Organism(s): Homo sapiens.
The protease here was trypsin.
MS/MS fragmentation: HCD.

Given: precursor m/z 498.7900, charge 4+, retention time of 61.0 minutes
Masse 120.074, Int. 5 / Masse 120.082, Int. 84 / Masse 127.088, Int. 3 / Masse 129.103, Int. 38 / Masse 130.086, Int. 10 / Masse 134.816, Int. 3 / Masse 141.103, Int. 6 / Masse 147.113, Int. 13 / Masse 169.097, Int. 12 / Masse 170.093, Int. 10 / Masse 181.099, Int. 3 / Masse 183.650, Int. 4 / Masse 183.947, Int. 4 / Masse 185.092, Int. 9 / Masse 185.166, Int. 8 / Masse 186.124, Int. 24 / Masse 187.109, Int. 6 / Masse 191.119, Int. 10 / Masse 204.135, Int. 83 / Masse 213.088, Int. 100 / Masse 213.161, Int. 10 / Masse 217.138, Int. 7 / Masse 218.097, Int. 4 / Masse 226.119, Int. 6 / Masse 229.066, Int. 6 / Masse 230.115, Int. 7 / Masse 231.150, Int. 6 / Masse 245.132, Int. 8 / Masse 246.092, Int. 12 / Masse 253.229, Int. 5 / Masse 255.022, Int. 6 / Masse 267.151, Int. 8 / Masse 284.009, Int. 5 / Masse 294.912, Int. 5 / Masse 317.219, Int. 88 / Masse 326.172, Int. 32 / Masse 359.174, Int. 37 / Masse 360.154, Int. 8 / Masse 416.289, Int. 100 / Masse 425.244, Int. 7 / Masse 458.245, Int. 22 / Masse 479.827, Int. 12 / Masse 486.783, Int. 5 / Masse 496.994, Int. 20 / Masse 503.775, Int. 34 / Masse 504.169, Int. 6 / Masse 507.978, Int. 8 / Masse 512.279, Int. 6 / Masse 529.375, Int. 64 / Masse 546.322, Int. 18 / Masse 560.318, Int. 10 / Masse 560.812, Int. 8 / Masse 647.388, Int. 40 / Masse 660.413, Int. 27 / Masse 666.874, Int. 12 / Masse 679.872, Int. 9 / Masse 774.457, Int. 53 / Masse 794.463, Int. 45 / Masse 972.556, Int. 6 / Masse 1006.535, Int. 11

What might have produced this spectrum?
  KKATAFFPDLVNMLVLGK, probability 99%

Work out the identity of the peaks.
120.08 immonium F, 129.10 b2^2+, 130.09 y1-NH3, 147.11 y1, 185.09 int. PD-CO, 185.17 int. LV-CO, 186.12 y2-H2O, 187.11 y2-NH3, 204.14 y2, 213.09 int. PD, 213.16 int. LV, 217.14 int. ML-CO, 218.10 int. NM-CO, 245.13 int. ML, 246.09 int. NM, 317.22 y3, 326.17 int. PDL, 359.17 int. NML, 360.15 int. FPD, 416.29 y4, 425.24 int. PDLV, 458.25 int. LVNM, 503.78 b9^2+, 529.38 y5, 560.32 b10^2+, 647.39 b6, 660.41 y6, 666.87 b12^2+, 774.46 y7, 794.46 b7, 1006.54 b9